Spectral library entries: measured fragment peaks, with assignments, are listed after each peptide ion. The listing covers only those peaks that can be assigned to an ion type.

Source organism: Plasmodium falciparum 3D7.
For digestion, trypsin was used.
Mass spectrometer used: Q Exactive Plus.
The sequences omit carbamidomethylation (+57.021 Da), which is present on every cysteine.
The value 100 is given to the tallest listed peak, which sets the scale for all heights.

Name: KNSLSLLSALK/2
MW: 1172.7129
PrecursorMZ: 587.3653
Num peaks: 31
101.108 6 a1
129.103 100 y1-H2O
130.087 19 y1-NH3
147.113 32 y1
173.129 6 int. SL-CO
183.114 3 int. SL-H2O
201.124 10 int. SL
202.083 4 int. NS
226.119 11 b2-NH3
242.186 3 y2-H2O
243.145 9 b2
260.197 18 y2
315.167 4 int. NSL
331.234 11 y3
418.267 18 y4
531.353 9 y5
578.360 7 precursor-H2O++
578.854 22 precursor-NH3++
643.378 6 b6
644.438 6 y6
731.469 24 y7
756.460 5 b7
825.482 7 b8-H2O
843.489 3 b8
844.555 11 y8
896.528 5 b9-H2O
897.509 3 b9-NH3
914.535 11 b9
931.586 36 y9
1027.615 7 b10
1045.628 48 y10
Confidence: near certain, 99%